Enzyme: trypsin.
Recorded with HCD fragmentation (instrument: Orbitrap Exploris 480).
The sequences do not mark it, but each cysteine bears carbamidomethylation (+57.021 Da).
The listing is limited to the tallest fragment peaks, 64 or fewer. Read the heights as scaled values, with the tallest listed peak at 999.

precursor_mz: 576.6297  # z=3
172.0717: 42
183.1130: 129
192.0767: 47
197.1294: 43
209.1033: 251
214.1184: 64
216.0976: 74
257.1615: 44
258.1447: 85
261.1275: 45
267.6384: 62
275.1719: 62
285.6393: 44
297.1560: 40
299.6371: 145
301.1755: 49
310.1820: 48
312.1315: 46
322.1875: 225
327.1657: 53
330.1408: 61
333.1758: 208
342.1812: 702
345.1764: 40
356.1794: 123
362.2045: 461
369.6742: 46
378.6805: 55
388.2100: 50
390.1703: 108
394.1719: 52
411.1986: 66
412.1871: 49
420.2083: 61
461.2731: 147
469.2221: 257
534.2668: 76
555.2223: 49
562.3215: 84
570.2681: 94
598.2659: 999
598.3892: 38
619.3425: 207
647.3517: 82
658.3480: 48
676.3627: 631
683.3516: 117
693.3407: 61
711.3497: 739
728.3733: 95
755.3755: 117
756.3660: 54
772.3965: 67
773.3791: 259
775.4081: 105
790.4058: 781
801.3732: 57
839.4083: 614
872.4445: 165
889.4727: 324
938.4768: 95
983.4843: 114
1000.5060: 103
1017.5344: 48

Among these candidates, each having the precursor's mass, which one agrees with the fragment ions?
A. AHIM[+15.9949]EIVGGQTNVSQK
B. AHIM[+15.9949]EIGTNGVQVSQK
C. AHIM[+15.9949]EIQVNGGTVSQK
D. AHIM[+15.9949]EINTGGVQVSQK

Candidate C. Matched b and y ions stand at 12 for A, 12 for B, 19 for C and 12 for D.

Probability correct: 99%
Fragment assignments: internal-NG at 172.0717, b2 at 209.1033, internal-VN at 214.1184, internal-SQ at 216.0976, y2-H2O at 257.1615, y2-NH3 at 258.1447, internal-IM[+15.9949] at 261.1275, y2 at 275.1719, b5^2 at 299.6371, b3 at 322.1875, internal-NGGT at 330.1408, y3-NH3 at 345.1764, b6^2 at 356.1794, y3 at 362.2045, internal-IM[+15.9949]E at 390.1703, b7-H2O^2 at 411.1986, b7^2 at 420.2083, y4 at 461.2731, b4 at 469.2221, b5-CH4SO at 534.2668, y5 at 562.3215, a5 at 570.2681, b5 at 598.2659, y6 at 619.3425, b6-CH4SO at 647.3517, y7-H2O at 658.3480, y7 at 676.3627, a6 at 683.3516, b6-H2O at 693.3407, b6 at 711.3497, y8-H2O at 772.3965, y8-NH3 at 773.3791, b7-CH4SO at 775.4081, y8 at 790.4058, b7 at 839.4083, y9-NH3 at 872.4445, y9 at 889.4727, b8 at 938.4768, y10-NH3 at 1000.5060, y10 at 1017.5344